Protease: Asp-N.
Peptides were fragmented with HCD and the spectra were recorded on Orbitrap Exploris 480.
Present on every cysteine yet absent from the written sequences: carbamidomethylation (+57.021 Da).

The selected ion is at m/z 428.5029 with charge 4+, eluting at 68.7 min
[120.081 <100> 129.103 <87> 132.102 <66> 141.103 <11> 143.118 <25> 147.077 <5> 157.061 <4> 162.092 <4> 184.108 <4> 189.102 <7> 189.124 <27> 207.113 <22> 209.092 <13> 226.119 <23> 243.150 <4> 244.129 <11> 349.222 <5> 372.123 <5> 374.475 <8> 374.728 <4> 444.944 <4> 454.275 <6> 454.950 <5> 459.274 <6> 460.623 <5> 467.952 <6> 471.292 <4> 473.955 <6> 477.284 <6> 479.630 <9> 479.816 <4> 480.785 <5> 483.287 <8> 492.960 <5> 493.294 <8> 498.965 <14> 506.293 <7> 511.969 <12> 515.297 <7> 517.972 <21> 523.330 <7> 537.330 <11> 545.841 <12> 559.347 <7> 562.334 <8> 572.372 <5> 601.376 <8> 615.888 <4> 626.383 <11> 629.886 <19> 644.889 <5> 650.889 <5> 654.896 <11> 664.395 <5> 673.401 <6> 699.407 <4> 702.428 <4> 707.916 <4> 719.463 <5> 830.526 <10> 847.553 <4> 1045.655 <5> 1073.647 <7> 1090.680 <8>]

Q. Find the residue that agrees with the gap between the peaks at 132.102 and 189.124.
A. Between the peaks lies a gap of 57.022, matching glycine (G), for which the residue mass is 57.021.

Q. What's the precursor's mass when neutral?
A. Computed: 1709.982 Da. Method: (m/z − 1.00728) × 4.

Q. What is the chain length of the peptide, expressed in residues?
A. A total of 15 residues.

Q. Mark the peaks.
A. 120.081 [imm. F]; 132.102 [y1]; 189.124 [y2]; 226.119 [b2-18]; 244.129 [b2]; 459.274 [b12^3]; 471.292 [b4]; 480.785 [b8^2]; 537.330 [b9^2]; 601.376 [b10^2]; 644.889 [b11^2]; 1045.655 [a9]; 1073.647 [b9]

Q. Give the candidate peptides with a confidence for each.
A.
1. DKKVLRGYLKSSFGL (confidence 0.98)

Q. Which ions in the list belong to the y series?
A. y1 and y2.

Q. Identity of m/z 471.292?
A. It is b4 at m/z 471.292: the first 4 residues (DKKV), charge 1+.

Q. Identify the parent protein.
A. Large ribosomal subunit protein eL6 (LOC113503104, A0A7E5WJ27), residues 247 to 261.